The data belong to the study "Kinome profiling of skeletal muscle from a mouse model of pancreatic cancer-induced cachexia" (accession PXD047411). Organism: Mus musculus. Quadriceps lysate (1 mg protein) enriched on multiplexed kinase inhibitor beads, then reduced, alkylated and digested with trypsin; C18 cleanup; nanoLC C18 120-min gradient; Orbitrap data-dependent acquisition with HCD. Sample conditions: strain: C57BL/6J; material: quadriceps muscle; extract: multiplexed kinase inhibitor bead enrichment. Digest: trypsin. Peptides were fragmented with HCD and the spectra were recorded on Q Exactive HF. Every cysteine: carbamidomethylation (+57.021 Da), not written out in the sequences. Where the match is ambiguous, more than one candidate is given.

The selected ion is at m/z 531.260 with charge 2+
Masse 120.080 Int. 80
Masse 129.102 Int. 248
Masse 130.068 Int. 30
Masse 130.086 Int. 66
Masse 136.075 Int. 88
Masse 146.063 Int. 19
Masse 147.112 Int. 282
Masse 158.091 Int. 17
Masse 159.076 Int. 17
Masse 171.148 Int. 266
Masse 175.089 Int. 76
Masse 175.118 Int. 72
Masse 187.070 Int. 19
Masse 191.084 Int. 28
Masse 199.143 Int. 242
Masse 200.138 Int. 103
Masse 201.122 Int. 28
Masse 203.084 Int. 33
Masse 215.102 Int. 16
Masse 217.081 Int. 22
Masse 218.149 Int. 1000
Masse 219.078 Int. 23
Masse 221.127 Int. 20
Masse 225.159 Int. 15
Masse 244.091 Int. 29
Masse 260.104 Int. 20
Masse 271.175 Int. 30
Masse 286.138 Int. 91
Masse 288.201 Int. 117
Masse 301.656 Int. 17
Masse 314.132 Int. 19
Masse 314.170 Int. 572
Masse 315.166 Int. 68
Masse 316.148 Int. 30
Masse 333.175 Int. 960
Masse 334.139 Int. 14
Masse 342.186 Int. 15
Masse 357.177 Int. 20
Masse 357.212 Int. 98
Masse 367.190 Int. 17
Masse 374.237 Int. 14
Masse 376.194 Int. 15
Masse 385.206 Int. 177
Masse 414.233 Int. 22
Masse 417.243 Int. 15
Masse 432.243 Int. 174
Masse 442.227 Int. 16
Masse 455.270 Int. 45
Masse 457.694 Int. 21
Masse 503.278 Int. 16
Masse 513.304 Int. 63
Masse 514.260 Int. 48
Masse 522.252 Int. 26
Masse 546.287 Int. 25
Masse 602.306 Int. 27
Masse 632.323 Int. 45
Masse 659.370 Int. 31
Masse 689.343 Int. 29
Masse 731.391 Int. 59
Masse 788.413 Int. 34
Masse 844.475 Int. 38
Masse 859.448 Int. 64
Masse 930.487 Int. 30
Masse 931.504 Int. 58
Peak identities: 147.112: y1+, 218.149: y2+, 689.343: y6+, 859.448: y8+, 930.487: y9+, 203.084: b2+, 260.104: b3+, 129.102: y1-H2O+, 130.086: y1-NH3+, 200.138: y2-H2O+, 201.122: y2-NH3+, 175.089: a2+, 286.138: int(GLD), 357.177: int(ENI)
First choice: MAGLDENIAK
Certainty: 0.90
Modifications: none; Formula: C44H76N12O16S; Share of listed intensity explained: 35%; Precursor neutral mass: 1060.505 Da; Specificity: one end was not made by the enzyme; Order taken from the database: D5-I8